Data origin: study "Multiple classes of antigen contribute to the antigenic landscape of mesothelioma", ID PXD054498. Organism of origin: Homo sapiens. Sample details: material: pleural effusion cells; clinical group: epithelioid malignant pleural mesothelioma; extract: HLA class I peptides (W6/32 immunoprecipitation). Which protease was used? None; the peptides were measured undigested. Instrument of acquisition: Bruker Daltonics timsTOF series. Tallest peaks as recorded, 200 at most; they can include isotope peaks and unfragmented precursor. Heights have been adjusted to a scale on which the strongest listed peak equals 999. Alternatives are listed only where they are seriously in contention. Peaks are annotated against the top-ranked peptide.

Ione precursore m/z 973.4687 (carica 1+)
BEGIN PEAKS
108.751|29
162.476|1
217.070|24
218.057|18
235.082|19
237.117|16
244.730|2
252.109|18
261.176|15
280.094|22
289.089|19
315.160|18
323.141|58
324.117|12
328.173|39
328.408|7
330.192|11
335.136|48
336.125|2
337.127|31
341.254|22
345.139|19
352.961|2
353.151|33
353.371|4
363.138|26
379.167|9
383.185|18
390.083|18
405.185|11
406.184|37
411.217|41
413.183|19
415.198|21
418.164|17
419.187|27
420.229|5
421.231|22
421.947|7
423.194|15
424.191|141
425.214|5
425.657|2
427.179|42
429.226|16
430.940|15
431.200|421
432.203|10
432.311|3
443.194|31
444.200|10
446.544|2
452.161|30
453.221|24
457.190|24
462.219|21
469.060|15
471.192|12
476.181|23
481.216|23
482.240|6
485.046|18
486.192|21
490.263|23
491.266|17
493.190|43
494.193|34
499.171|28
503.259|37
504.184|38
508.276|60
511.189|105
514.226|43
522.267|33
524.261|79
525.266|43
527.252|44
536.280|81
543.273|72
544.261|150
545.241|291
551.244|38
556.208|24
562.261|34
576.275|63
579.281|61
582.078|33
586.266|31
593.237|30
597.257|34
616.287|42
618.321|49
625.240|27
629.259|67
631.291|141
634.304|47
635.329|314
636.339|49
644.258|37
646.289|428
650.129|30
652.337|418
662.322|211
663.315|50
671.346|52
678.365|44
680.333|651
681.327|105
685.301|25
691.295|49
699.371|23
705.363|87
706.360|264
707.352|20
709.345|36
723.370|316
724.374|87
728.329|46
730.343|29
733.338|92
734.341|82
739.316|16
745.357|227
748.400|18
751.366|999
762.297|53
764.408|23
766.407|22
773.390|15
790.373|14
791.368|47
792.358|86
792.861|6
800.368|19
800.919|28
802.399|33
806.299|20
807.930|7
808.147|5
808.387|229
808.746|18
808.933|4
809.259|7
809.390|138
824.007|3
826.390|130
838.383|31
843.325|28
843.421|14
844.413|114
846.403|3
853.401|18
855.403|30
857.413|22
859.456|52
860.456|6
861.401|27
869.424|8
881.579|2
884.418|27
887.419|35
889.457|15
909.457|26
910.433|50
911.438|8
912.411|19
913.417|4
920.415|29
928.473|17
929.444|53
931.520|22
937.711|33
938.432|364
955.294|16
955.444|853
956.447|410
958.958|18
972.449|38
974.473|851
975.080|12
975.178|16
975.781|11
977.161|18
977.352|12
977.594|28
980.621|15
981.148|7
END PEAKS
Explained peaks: 252.109 int NH, 315.160 int VTN, 323.141 int NHA, 353.151 int TNH, 411.217 b4-H2O, 413.183 y4-H2O, 424.191 int TNHA, 429.226 b4, 431.200 y4, 432.203 y4+i, 543.273 b5, 545.241 y5, 629.259 y6-NH3, 646.289 y6, 652.337 a6, 662.322 b6-H2O, 663.315 b6-H2O+i, 680.333 b6, 681.327 b6+i, 723.370 a7, 724.374 a7+i, 728.329 y7-NH3, 745.357 y7, 751.366 b7, 790.373 b8-H2O, 791.368 b8-NH3, 808.387 b8
ID: EVVTNHAGF
Assignment confidence: near certain, 99%
Next best: none
Mods: none | Intensity explained: 40% | Backbone bonds with an ion: 7 of 8 | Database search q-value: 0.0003 | Order taken from the database: E1-V2